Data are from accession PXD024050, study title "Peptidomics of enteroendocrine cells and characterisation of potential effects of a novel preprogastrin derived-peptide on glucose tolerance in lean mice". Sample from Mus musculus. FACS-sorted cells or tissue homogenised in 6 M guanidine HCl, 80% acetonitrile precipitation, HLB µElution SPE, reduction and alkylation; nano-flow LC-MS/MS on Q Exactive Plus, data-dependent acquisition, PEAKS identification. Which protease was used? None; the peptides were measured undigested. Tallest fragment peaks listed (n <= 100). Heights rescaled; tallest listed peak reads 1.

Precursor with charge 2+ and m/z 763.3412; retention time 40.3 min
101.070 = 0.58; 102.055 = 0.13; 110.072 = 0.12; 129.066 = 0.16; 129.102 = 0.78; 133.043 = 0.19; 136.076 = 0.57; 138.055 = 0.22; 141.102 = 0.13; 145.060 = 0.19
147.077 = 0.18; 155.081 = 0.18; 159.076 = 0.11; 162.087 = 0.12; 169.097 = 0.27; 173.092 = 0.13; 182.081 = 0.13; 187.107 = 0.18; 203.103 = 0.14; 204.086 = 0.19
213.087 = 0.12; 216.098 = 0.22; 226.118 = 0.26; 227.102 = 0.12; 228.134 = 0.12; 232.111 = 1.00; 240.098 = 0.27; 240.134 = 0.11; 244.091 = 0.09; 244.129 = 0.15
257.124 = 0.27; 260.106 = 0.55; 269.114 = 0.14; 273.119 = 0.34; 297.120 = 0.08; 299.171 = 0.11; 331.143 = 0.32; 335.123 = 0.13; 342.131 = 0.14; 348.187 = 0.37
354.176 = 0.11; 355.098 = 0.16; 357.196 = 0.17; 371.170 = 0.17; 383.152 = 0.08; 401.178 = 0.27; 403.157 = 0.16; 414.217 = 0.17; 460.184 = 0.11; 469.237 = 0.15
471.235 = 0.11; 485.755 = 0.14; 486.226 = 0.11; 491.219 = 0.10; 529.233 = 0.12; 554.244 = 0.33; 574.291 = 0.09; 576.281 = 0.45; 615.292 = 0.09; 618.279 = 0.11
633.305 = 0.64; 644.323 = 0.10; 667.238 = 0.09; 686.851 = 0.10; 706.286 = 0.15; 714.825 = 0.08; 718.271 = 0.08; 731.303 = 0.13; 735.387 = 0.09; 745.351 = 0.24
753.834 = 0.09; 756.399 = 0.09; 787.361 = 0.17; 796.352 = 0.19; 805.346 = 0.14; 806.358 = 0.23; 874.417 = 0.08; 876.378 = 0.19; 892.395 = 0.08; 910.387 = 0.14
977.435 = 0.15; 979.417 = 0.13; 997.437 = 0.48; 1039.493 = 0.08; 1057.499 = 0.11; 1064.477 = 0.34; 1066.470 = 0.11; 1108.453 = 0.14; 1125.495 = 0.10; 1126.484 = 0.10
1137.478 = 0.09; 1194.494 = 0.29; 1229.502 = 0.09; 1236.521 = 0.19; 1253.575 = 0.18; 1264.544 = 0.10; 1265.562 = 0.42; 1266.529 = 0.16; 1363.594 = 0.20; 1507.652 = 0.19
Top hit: SGQQQSNYGPMKGGS (99%)
Mods: none
Elemental formula: C61H96N20O24S
Precursor error: +3.4 ppm
Share of listed intensity explained: 32%
Bonds covered: 9 of 14
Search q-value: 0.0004
Measured neutral mass: 1524.668 Da
Ion assignments:
633.305  y7
101.070  immonium Q
136.076  immonium Y
997.437  y10
576.281  y6
348.187  y4
273.119  b3
554.244  y11-H2O 2+
401.178  b4
1363.594  b13
145.060  b2
796.352  y8
1236.521  y12-NH3
1253.575  y12
357.196  internal-PMK
414.217  internal-GPMK
1108.453  y11-NH3
979.417  y10-H2O
529.233  b5
618.279  y12-H2O 2+
471.235  internal-PMKGG
1125.495  y11
615.292  y7-H2O
892.395  y9-H2O